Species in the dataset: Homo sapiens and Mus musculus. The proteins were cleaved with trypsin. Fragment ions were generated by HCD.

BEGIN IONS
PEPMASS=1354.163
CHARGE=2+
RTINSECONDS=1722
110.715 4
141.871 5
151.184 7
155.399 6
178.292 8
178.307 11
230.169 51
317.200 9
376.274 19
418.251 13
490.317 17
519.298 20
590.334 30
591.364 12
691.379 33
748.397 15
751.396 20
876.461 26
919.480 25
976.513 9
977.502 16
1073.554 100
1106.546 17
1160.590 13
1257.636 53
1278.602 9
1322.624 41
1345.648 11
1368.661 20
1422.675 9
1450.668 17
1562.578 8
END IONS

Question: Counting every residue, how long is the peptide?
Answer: 22 amino acid residues.

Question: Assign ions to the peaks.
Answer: y1 = 376.274, y2 = 490.317, y3 = 591.364, y4 = 751.396, y6 = 919.480, y7 = 976.513, y8 = 1073.554, y9 = 1160.590, y10 = 1257.636, b1 = 317.200, b2 = 418.251, b3 = 519.298, b4 = 590.334, b5 = 691.379, b6 = 748.397, b7 = 876.461, b8 = 977.502, b9 = 1106.546, b11 = 1322.624, b12 = 1450.668, y11-NH3 = 1368.661, a12 = 1422.675, parent-NH3²⁺ = 1345.648, cleaved tag = 230.169

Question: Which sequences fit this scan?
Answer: [+229.1629]-STTATGQTETDQPSPGPAC[+57.0215]TNK[+229.1629]
Certainty: 99%
Other contenders: none in contention

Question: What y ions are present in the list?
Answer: y1, y2, y3, y4, y6, y7, y8, y9 and y10.

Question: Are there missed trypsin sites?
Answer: Zero missed sites.